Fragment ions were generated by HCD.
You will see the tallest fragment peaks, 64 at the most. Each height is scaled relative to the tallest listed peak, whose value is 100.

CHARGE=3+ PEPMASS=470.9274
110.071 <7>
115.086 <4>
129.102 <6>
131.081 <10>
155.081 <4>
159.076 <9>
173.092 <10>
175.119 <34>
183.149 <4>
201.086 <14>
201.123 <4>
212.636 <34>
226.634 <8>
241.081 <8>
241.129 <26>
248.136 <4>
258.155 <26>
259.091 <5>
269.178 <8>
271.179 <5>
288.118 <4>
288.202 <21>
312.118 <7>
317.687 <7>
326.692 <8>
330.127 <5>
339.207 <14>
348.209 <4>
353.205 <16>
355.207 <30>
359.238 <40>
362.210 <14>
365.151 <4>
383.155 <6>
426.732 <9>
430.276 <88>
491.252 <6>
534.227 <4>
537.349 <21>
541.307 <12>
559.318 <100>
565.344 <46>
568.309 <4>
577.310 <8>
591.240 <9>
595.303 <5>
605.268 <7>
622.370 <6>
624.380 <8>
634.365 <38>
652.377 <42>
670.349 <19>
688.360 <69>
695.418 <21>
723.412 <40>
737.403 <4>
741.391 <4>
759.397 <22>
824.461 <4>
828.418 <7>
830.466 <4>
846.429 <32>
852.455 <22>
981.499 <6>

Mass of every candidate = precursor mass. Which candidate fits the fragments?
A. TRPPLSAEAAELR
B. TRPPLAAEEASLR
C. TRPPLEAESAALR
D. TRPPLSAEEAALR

D fits best. Matching the b and y ions to the spectrum gives 17 for A, 8 for B, 12 for C and 21 for D.

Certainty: 0.99
Peak annotations: 175.119 y1, 288.202 y2, 359.238 y3, 430.276 y4, 559.318 y5, 688.360 y6, 759.397 y7, 846.429 y8, 577.310 y11^2+, 258.155 b2, 355.207 b3, 226.634 b4^2+, 565.344 b5, 652.377 b6, 326.692 b6^2+, 723.412 b7, 362.210 b7^2+, 852.455 b8, 426.732 b8^2+, 981.499 b9, 491.252 b9^2+, 271.179 y2-NH3, 541.307 y5-H2O, 670.349 y6-H2O, 741.391 y7-H2O, 828.418 y8-H2O, 568.309 y11-H2O^2+, 241.129 b2-NH3, 634.365 b6-H2O, 317.687 b6-H2O^2+, 353.205 b7-H2O^2+, 537.349 a5, 624.380 a6, 695.418 a7, 824.461 a8, 131.081 internal SA-CO, 159.076 internal SA, 173.092 internal AE-CO, 201.086 internal AE, 201.123 internal LS, 241.081 internal EE-H2O, 259.091 internal EE, 288.118 internal SAE, 312.118 internal AEE-H2O, 330.127 internal AEE, 595.303 internal PPLSAE